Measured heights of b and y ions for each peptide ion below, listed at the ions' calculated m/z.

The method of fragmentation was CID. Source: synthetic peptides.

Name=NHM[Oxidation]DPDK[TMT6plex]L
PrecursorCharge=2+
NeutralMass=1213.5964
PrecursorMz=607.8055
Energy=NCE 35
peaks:
701.440=100.0 = y4
514.171=51.9 = b4
542.258=50.0 = b7²⁺
963.502=48.1 = y6
252.109=44.4 = b2
816.466=42.6 = y5
489.360=38.9 = y2
550.784=35.2 = y7²⁺
726.251=14.8 = b6
399.145=11.1 = b3
482.255=5.6 = y6²⁺
//

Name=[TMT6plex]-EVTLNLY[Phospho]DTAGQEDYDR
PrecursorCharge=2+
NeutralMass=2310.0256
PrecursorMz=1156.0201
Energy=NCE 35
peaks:
1054.444=100.0 = y9
1257.597=72.0 = b8
882.359=36.0 = y7
672.413=34.0 = b4
453.209=29.0 = y3
786.456=28.0 = b5
458.281=25.0 = b2
1412.500=24.0 = y11
1639.627=24.0 = y13
1525.584=23.0 = y12
559.329=22.0 = b3
899.540=22.0 = b6
953.396=22.0 = y8
1142.570=22.0 = b7
359.213=18.0 = b1
1858.831=15.0 = b14
976.917=14.0 = y16²⁺
697.279=13.0 = y5
825.337=13.0 = y6
1169.471=13.0 = y10
1429.681=12.0 = b10
1752.711=12.0 = y14
1853.759=12.0 = y15
568.236=10.0 = y4
876.859=10.0 = y14²⁺
927.383=10.0 = y15²⁺
1614.761=10.0 = b12
1743.804=9.0 = b13
1358.644=7.0 = b9
585.239=6.0 = y10²⁺
1486.703=6.0 = b11
763.296=5.0 = y12²⁺
820.317=4.0 = y13²⁺
1952.827=4.0 = y16
477.202=3.0 = y8²⁺
//

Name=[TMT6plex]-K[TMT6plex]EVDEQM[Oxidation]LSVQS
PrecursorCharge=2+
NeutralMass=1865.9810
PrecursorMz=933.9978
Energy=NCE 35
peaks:
881.477=100.0 = b11²⁺
808.387=57.1 = y7
724.397=42.8 = b8²⁺
817.447=34.9 = b10²⁺
667.855=28.6 = b7²⁺
767.913=27.0 = b9²⁺
594.337=7.9 = b6²⁺
815.539=7.9 = b3
1059.609=7.9 = b5
1187.667=7.9 = b6
587.428=6.3 = b1
716.471=6.3 = b2
1447.787=4.8 = b8
1334.703=3.2 = b7
1534.819=3.2 = b9
1633.887=3.2 = b10
//

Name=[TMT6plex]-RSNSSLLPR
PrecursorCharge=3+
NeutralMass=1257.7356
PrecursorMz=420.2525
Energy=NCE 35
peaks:
494.293=100.0 = b7²⁺
385.256=50.0 = y3
437.751=40.4 = b6²⁺
272.172=34.6 = y2
175.119=32.7 = y1
542.819=30.8 = b8²⁺
498.340=28.9 = y4
336.706=25.0 = y6²⁺
585.372=25.0 = y5
381.209=17.3 = b5²⁺
337.693=13.5 = b4²⁺
386.271=13.5 = b1
393.727=11.5 = y7²⁺
672.404=9.6 = y6
294.177=7.7 = b3²⁺
193.639=5.8 = b1²⁺
237.155=5.8 = b2²⁺
874.494=5.8 = b6
293.190=3.8 = y5²⁺
473.303=3.8 = b2
587.346=3.8 = b3
786.447=3.8 = y7
987.578=3.8 = b7
136.589=1.9 = y2²⁺
249.674=1.9 = y4²⁺
674.378=1.9 = b4
//

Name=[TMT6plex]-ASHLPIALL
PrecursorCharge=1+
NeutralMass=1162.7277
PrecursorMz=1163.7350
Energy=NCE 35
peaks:
638.382=100.0 = b4
1032.640=67.0 = b8
919.556=43.0 = b7
525.298=42.0 = b3
848.519=24.0 = b6
388.239=6.0 = b2
526.360=6.0 = y5
639.444=5.0 = y6
863.535=5.0 = y8
735.435=4.0 = b5
776.503=3.0 = y7
//

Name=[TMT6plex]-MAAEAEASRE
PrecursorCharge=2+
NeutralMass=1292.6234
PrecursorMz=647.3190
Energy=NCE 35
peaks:
632.328=100.0 = b4
573.792=93.6 = b9²⁺
832.407=72.4 = b6
462.231=46.8 = y4
662.310=42.6 = y6
933.427=40.4 = y9
703.365=29.8 = b5
903.444=25.5 = b7
503.285=23.4 = b3
591.273=23.4 = y5
361.211=21.3 = b1
432.248=21.3 = b2
862.390=21.3 = y8
791.353=19.2 = y7
990.476=12.8 = b8
304.162=4.3 = y2
391.194=4.3 = y3
467.217=4.3 = y9²⁺
431.699=2.1 = y8²⁺
//